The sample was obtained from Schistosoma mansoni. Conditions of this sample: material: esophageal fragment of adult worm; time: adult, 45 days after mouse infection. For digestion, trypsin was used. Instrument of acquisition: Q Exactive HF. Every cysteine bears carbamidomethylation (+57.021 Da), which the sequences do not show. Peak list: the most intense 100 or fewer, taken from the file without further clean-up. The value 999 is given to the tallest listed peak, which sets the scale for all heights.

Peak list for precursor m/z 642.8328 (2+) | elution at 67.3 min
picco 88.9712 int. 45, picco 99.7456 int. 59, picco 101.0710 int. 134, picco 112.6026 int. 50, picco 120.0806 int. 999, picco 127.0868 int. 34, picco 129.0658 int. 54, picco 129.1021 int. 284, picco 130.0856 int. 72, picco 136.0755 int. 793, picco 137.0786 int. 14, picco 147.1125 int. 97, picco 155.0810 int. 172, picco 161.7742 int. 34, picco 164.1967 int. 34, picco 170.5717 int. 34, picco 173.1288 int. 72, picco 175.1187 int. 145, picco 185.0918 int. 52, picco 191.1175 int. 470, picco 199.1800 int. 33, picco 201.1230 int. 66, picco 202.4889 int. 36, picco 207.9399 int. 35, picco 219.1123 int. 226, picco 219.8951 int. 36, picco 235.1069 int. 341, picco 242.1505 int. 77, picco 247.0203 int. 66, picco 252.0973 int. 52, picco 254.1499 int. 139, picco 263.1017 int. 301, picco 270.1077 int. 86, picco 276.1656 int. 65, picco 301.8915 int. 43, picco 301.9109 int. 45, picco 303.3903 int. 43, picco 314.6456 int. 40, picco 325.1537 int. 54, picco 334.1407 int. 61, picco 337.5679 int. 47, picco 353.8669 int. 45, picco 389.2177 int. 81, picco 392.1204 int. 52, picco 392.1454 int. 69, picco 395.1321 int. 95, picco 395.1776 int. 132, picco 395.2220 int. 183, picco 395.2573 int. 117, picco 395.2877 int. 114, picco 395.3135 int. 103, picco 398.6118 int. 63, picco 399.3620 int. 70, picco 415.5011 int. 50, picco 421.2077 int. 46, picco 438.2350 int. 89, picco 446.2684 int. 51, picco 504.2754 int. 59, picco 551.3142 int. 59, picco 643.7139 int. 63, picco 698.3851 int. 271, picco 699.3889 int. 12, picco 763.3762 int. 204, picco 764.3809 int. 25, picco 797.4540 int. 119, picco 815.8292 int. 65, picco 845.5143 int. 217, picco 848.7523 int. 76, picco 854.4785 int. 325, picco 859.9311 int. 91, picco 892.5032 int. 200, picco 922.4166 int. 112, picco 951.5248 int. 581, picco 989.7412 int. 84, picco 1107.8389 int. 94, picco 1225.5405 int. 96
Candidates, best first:
1. AFDPGVFLQYK | 99%
PTMs: none | Elemental formula: C63H89N13O16 | Matched intensity: 61% | Backbone bonds with an ion: 8 of 10 | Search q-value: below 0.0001 | Order not fixed by the main ion series: A1-F2, Q9-Y10
Fragment assignments: 101.07 = imm Q; 120.08 = imm F; 127.09 = int(PG-CO); 129.10 = y1-H2O; 130.09 = y1-NH3; 136.08 = imm Y; 137.08 = imm Y isotope; 147.11 = y1; 155.08 = int(PG); 191.12 = a2; 219.11 = b2; 235.11 = int(FD-CO); 242.15 = int(LQ); 254.15 = int(PGV); 263.10 = int(FD); 270.11 = int(DPG); 334.14 = b3; 389.22 = int(FLQ); 421.21 = y3-NH3; 438.24 = y3; 551.31 = y4; 698.39 = y5; 699.39 = y5 isotope; 797.45 = y6; 854.48 = y7; 951.52 = y8